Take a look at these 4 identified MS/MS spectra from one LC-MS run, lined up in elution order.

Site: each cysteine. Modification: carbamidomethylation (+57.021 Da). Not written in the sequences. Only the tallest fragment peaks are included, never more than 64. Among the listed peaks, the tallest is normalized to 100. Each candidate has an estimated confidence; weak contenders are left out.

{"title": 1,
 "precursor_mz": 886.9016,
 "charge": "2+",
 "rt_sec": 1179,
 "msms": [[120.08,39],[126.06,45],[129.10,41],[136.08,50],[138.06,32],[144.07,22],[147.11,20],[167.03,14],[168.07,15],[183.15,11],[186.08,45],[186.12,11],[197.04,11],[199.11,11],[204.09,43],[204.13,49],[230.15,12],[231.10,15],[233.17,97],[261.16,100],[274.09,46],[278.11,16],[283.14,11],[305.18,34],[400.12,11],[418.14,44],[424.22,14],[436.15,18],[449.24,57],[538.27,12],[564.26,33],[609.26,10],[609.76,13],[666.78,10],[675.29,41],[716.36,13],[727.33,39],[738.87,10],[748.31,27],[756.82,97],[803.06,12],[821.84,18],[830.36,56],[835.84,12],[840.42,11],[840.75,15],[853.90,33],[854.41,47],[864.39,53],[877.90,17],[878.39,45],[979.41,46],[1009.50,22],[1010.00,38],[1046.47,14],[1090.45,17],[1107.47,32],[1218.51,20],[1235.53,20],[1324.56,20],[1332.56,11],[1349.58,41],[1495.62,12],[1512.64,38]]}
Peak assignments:
imm(F) 120.08
y1-H2O 129.10
imm(Y) 136.08
y1 147.11
y2-H2O 186.12
y2 204.13
a2 233.17
b2 261.16
internal YN 278.11
y3 305.18
b3 424.22
y5 449.24
b4 538.27
y6 564.26
y11-H2O(2+) 609.26
y11-NH3(2+) 609.76
y12-NH3(2+) 666.78
y12(2+) 675.29
y7 727.33
y13-NH3(2+) 748.31
y13(2+) 756.82
y14-NH3(2+) 821.84
y14(2+) 830.36
y8 864.39
parent-H2O(2+) 877.90
parent-NH3(2+) 878.39
y9 979.41
b8 1046.47
y10-NH3 1090.45
y10 1107.47
y11-NH3 1218.51
y11 1235.53
b10 1324.56
y12-NH3 1332.56
y12 1349.58
y13-NH3 1495.62
y13 1512.64
Match: IFYNQQN[Deamidated]HYDGSTGK
Confidence in the match: very high
Modifications: deamidation on N7
Calculated monoisotopic mass: 1771.7802 Da
Explained intensity: 67%
Protein's organism: Homo sapiens

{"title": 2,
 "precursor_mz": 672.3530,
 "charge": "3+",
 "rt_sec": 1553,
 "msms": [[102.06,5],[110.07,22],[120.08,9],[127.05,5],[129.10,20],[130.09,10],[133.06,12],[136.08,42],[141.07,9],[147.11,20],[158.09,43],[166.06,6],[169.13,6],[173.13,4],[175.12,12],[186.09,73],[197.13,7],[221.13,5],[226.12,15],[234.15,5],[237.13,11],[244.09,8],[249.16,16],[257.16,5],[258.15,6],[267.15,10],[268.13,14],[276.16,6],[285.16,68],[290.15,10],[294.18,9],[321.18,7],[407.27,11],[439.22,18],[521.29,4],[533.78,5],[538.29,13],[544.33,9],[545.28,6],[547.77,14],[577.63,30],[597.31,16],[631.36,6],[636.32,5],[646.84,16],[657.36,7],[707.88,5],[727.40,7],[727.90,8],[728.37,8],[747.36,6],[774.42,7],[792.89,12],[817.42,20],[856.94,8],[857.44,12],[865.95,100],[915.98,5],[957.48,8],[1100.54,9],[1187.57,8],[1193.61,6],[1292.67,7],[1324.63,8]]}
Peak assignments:
imm(E) 102.06
imm(H) 110.07
y1-H2O 129.10
y1-NH3 130.09
imm(Y) 136.08
y1 147.11
a2 158.09
internal VP-CO 169.13
b2 186.09
internal VP 197.13
internal HV 237.13
a3 257.16
y2-H2O 258.15
b3-H2O 267.15
b3-NH3 268.13
y2 276.16
b3 285.16
internal VPP 294.18
internal PPVI 407.27
y3 439.22
y4 538.29
internal PPVIH 544.33
y15(3+) 577.63
internal PPVIHS 631.36
y6 774.42
y14(2+) 817.42
y15-H2O(2+) 856.94
y15-H2O(2+) isotope 857.44
y15(2+) 865.95
y9 1100.54
y10 1187.57
y11 1324.63
Match: NAVPPVIHSPNDHVVYEK
Confidence in the match: very high
Modifications: none
Calculated monoisotopic mass: 2014.0272 Da
Explained intensity: 70%
Protein's organism: Homo sapiens

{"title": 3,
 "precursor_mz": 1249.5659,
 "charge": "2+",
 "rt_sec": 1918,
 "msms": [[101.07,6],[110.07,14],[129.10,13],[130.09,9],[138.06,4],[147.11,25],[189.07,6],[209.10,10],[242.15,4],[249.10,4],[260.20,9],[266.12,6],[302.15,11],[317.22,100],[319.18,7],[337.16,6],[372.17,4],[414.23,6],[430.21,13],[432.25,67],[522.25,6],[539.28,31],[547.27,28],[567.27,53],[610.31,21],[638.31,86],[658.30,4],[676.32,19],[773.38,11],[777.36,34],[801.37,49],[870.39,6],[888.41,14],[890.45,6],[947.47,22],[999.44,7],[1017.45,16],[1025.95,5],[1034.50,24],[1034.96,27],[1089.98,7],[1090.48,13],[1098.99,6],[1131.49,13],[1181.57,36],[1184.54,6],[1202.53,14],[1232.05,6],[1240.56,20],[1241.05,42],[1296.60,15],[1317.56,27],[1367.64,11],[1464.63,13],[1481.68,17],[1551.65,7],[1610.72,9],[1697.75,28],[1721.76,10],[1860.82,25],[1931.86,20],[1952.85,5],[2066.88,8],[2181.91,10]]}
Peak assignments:
imm(Q) 101.07
imm(H) 110.07
y1-H2O 129.10
y1-NH3 130.09
y1 147.11
b2 189.07
internal HA 209.10
internal IQ 242.15
y2 260.20
internal QH 266.12
b3 302.15
y3 317.22
internal QHA 337.16
internal HAY 372.17
y4-H2O 414.23
b4 430.21
y4 432.25
a5 539.28
y5 547.27
b5 567.27
a6 610.31
b6 638.31
y6-H2O 658.30
y6 676.32
a7 773.38
y7 777.36
b7 801.37
b8-H2O 870.39
b8 888.41
y8 890.45
y9 947.47
b9-H2O 999.44
b9 1017.45
y19-H2O(2+) 1025.95
y10 1034.50
y19(2+) 1034.96
y20-H2O(2+) 1089.98
y20-NH3(2+) 1090.48
y20(2+) 1098.99
b10 1131.49
y11 1181.57
b11 1202.53
parent-H2O(2+) 1240.56
parent-NH3(2+) 1241.05
y12 1296.60
b12 1317.56
y13 1367.64
b13 1464.63
y14 1481.68
b14 1551.65
y15 1610.72
y16 1697.75
b16 1721.76
y17 1860.82
y18 1931.86
b19 2066.88
b20 2181.91
Match: MGIQHAYSENADFSGLTEDN[Deamidated]GLK
Confidence in the match: very high
Modifications: deamidation on N20
Calculated monoisotopic mass: 2497.1067 Da
Explained intensity: 97%
Protein's organism: Homo sapiens

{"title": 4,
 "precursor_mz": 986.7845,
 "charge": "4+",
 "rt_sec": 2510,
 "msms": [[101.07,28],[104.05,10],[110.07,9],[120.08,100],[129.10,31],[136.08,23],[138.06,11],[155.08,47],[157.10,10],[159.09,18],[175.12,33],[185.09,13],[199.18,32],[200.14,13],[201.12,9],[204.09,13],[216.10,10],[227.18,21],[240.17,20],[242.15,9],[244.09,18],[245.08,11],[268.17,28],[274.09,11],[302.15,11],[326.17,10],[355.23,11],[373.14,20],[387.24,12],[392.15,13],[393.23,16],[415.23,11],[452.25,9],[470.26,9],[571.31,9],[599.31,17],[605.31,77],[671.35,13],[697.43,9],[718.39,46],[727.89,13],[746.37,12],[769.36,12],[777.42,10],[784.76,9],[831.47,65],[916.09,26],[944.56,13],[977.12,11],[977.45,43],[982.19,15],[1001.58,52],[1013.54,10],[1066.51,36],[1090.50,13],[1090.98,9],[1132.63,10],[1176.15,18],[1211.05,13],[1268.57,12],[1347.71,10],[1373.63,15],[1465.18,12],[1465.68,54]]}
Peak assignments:
a2 101.07
imm(M) 104.05
imm(F) 120.08
internal GV-CO 129.10
internal GV 157.10
y1 175.12
internal PS 185.09
internal II-CO 199.18
a3 200.14
internal VT 201.12
internal TN 216.10
internal II 227.18
internal IPD 326.17
y3 393.23
internal MGII 415.23
internal PSVSV 470.26
b11(2+) 571.31
internal PSVSVE 599.31
y5 605.31
b13(2+) 671.35
b7 697.43
y6 718.39
b14(2+) 727.89
b15(2+) 777.42
y7 831.47
y8 944.56
y9 1001.58
y10 1132.63
y12 1347.71
Match: AGVKLEVANMQAELVAKPSVSVEFVTNMGIIIPDFAR
Confidence in the match: high
Modifications: none
Calculated monoisotopic mass: 3943.0951 Da
Explained intensity: 53%
Protein's organism: Homo sapiens

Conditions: Material from Homo sapiens was analysed. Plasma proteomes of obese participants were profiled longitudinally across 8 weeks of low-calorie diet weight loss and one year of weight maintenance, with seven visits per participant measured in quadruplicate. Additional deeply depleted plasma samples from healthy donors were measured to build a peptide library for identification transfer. The protease used was trypsin. Precursors were fragmented using HCD.